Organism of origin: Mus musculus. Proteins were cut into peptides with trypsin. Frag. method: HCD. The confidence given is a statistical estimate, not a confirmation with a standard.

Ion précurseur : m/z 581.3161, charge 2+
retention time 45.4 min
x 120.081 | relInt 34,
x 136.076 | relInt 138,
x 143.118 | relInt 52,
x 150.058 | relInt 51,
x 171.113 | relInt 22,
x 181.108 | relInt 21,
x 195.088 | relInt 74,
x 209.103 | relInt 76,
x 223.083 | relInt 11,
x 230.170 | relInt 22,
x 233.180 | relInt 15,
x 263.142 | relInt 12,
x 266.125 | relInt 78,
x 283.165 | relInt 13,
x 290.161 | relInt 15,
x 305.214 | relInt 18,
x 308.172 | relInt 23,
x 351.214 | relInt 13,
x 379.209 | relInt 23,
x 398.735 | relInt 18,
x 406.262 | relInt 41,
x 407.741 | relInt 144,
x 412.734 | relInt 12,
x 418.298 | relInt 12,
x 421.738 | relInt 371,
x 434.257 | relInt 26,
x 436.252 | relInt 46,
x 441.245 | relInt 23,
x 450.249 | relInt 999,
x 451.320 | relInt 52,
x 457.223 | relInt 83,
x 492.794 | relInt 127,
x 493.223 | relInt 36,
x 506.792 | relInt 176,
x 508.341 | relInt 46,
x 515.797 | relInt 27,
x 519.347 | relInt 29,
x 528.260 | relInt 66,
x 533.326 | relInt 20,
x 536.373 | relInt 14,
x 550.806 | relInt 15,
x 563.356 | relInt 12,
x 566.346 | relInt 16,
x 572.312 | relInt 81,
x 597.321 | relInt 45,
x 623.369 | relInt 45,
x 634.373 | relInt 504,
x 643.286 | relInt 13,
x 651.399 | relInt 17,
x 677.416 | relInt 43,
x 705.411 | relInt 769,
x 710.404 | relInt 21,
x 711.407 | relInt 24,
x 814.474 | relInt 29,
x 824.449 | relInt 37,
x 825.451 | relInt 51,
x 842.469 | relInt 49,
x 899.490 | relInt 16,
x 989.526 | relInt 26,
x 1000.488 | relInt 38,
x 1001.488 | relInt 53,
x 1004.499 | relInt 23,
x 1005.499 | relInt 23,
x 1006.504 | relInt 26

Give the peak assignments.
- y1, 150.06
- y2, 263.14
- y4, 457.22
- y5, 528.26
- y6, 643.29
- b1, 406.26
- b2, 519.35
- b3, 634.37
- b4, 705.41
- b5, 842.47
- b5 2+, 421.74
- b6, 899.49
- b6 2+, 450.25
- b7 2+, 506.79
- b5-H2O 2+, 412.73
- b6-H2O 2+, 441.25
- a4, 677.42
- a5, 814.47
- prec-H2O 2+, 572.31
- internal GL-CO, 143.12
- internal GL, 171.11
- internal AH-CO, 181.11
- internal HG, 195.09
- internal AH, 209.10
- internal AHG, 266.13
- internal HGL, 308.17
- internal AHGL, 379.21
- whole tag, 305.21

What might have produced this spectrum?
[TMTpro]-TIDAHGLM
Certainty: firm
Also possible: n/a

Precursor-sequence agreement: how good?
Theoretical m/z = 581.3165, thus error = -0.7 ppm.

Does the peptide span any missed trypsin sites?
No site was missed.

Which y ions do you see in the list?
y1, y2, y4, y5 and y6.

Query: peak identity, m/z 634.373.
The peak at m/z 634.373 is b3: the first 3 residues (TID), charge 1+.